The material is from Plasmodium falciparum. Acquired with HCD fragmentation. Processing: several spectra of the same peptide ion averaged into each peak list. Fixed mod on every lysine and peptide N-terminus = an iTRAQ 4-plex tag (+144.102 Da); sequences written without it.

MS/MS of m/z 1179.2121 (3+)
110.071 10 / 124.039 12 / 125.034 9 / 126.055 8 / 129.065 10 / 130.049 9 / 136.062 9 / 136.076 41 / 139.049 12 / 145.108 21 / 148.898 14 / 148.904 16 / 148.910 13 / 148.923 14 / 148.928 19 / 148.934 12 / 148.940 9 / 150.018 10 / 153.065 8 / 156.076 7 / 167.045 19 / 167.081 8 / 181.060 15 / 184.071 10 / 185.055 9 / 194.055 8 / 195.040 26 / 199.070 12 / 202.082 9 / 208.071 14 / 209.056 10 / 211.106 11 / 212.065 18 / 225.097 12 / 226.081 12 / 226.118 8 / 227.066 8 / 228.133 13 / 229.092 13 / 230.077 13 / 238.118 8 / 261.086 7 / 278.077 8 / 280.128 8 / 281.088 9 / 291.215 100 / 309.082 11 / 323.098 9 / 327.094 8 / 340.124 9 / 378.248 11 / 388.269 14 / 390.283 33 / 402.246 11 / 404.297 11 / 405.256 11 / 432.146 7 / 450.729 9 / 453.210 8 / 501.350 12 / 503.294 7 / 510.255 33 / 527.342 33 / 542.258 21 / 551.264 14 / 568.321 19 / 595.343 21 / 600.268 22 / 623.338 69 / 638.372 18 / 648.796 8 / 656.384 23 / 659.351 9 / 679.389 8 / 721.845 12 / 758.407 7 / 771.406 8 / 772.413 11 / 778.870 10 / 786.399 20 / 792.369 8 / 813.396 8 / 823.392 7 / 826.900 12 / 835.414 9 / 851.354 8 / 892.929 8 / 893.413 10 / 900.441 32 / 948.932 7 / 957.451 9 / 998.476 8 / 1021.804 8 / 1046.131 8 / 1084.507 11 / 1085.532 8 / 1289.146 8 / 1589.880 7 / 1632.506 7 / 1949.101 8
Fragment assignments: [(291.215, "y1+ +K"), (390.283, "y2+ +V"), (527.342, "y3+ +H"), (656.384, "y4+ +E"), (771.406, "y5+ +D"), (510.255, "b3+ +HNN"), (623.338, "b4+ +I"), (786.399, "b5+ +Y"), (900.441, "b6+ +N"), (450.729, "b6++"), (551.264, "b8++ +NS"), (721.845, "b11++ +VQN"), (778.870, "b12++ +N"), (835.414, "b13++ +I"), (892.929, "b14++ +D"), (957.451, "b15++ +E"), (638.372, "y4-H2O+"), (600.268, "y9-H3PO4++"), (1084.507, "b8-NH3+"), (542.258, "b8-H2O++"), (826.900, "b13-NH3++"), (948.932, "b15-NH3++"), (595.343, "a4+"), (758.407, "a5+"), (184.071, "internal NS-H2O"), (202.082, "internal NS"), (228.133, "internal NI"), (229.092, "internal NN"), (110.071, "immonium H"), (136.076, "immonium Y"), (145.108, "tag ion")]
Candidates:
1) HNNIYNNSVQNNIDEIVIDS(ph)DEDEHVK | 99%
Modifications: phosphorylation on S20
Calculated mass: 3534.6144 Da
Matched intensity: 48%
Order not fixed by the main ion series: H1-N3, N7-S8, V9-N11, I16-E22